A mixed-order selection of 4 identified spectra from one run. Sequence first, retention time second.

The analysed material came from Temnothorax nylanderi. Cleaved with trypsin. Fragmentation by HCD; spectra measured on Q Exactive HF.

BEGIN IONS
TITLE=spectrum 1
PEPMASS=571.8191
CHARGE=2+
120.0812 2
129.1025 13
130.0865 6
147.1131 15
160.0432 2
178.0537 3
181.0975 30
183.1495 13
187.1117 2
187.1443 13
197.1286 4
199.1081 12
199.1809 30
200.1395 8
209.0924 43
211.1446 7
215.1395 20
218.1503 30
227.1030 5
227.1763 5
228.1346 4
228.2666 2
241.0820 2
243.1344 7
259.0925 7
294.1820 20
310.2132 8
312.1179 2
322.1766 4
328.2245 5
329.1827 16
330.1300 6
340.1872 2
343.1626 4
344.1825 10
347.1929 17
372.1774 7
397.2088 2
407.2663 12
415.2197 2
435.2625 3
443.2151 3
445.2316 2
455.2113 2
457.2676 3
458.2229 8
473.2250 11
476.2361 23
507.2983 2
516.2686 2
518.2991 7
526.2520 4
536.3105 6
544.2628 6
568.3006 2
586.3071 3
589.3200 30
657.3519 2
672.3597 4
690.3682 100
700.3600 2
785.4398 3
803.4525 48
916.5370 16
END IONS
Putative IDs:
* EPIITLEEAK (99%)
Annotation:
ion	m/z
y1	147.1131
y2	218.1503
y3	347.1929
y4	476.2361
y5	589.3200
y6	690.3682
y7	803.4525
y8	916.5370
y9²⁺	507.2983
b2	227.1030
b3	340.1872
y1-H2O	129.1025
y1-NH3	130.0865
y2-H2O	200.1395
y3-H2O	329.1827
y4-H2O	458.2229
y6-H2O	672.3597
y7-H2O	785.4398
b2-H2O	209.0924
b3-H2O	322.1766
b4-H2O	435.2625
b5-H2O	536.3105
a2	199.1081
internal-PI-CO	183.1495
internal-IT-CO	187.1443
internal-IT-H2O	197.1286
internal-II-CO	199.1809
internal-PI	211.1446
internal-IT	215.1395
internal-II	227.1763
internal-EE-H2O	241.0820
internal-LE	243.1344
internal-EE	259.0925
internal-IIT-H2O	310.2132
internal-EEA-H2O	312.1179
internal-IIT	328.2245
internal-EEA	330.1300
internal-TLE	344.1825
internal-LEE	372.1774
internal-LEEA	443.2151
internal-ITLE	457.2676
internal-TLEE	473.2250
Eluted at 72.9 min

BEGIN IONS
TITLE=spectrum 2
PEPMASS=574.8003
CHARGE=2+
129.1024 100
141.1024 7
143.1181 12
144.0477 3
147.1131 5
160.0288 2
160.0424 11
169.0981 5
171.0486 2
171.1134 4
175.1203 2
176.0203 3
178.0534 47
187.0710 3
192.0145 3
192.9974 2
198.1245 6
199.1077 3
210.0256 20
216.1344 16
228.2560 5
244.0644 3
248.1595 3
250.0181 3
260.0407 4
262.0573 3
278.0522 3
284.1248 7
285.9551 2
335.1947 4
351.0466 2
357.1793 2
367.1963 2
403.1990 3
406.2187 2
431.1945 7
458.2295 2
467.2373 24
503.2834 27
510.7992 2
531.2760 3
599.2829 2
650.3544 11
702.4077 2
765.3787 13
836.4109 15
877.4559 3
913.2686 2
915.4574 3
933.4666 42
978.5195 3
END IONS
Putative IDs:
* SKPADFPASTK (99%)
Annotation:
ion	m/z
y1	147.1131
y2	248.1595
y3	335.1947
y5	503.2834
y6	650.3544
y7	765.3787
y8	836.4109
y9	933.4666
y9²⁺	467.2373
b2	216.1344
y1-H2O	129.1024
y9-H2O	915.4574
y9-H2O²⁺	458.2295
b2-H2O	198.1245
b2-NH3	199.1077
b4-NH3	367.1963
internal-PAD	284.1248
internal-PAST	357.1793
internal-FPAS	403.1990
internal-PADF	431.1945
internal-PADFPA	599.2829
Eluted at 26.1 min

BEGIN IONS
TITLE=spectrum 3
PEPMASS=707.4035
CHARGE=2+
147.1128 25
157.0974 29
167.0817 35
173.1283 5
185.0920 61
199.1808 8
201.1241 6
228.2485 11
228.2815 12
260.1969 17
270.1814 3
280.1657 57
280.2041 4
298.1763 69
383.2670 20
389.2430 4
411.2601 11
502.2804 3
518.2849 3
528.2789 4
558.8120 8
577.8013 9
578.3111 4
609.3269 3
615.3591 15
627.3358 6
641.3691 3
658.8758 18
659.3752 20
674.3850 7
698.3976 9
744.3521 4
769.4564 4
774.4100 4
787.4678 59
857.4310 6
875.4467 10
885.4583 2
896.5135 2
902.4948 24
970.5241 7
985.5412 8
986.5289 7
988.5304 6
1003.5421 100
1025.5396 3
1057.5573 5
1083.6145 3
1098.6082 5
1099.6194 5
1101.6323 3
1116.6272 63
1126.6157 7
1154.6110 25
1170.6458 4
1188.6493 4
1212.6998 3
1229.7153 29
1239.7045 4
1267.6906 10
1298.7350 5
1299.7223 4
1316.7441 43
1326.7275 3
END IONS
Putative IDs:
* PSLITDLREELK (99%)
Annotation:
ion	m/z
y1	147.1128
y2	260.1969
y3	389.2430
y4	518.2849
y5	674.3850
y6	787.4678
y7	902.4948
y8	1003.5421
y8²⁺	502.2804
y9	1116.6272
y9²⁺	558.8120
y10	1229.7153
y10²⁺	615.3591
y11	1316.7441
y11²⁺	658.8758
b2	185.0920
b3	298.1763
b4	411.2601
b6	627.3358
b8	896.5135
b10	1154.6110
b10²⁺	577.8013
b11	1267.6906
y6-H2O	769.4564
y8-H2O	985.5412
y9-H2O	1098.6082
y11-H2O	1298.7350
y11-NH3	1299.7223
b2-H2O	167.0817
b3-H2O	280.1657
b6-H2O	609.3269
a2	157.0974
a3	270.1814
a4	383.2670
a10	1126.6157
precursor-H2O²⁺	698.3976
internal-SL-CO	173.1283
internal-SL	201.1241
internal-LREE	528.2789
y11²⁺ 13C	659.3752
y9-H2O 13C	1099.6194
Eluted at 113.7 min

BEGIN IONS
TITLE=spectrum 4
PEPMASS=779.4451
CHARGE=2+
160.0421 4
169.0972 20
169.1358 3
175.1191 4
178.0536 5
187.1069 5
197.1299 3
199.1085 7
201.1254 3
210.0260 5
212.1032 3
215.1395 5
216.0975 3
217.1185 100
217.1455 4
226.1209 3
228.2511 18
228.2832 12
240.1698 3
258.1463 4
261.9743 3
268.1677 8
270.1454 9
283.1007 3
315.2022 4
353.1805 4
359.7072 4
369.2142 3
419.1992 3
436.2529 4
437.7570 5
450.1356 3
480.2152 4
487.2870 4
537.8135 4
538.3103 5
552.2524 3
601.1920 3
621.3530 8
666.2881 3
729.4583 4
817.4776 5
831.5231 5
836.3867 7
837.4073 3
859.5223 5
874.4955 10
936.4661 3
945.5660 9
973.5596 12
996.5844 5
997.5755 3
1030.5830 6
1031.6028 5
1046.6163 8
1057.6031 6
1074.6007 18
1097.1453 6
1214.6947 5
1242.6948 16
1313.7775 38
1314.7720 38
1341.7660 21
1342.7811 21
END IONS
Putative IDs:
* RFFGLPVGVTPAVPT (99%)
Annotation:
ion	m/z
y2	217.1185
b5	621.3530
b7	817.4776
b8	874.4955
b8²⁺	437.7570
b9	973.5596
b9²⁺	487.2870
b10	1074.6007
b10²⁺	537.8135
b12	1242.6948
b13	1341.7660
y2-H2O	199.1085
y4-H2O	369.2142
b10-NH3	1057.6031
a9	945.5660
a10	1046.6163
a13	1313.7775
internal-GVT	258.1463
internal-GLP	268.1677
internal-TPA	270.1454
b10²⁺ 13C	538.3103
a13 13C	1314.7720
Eluted at 106.4 min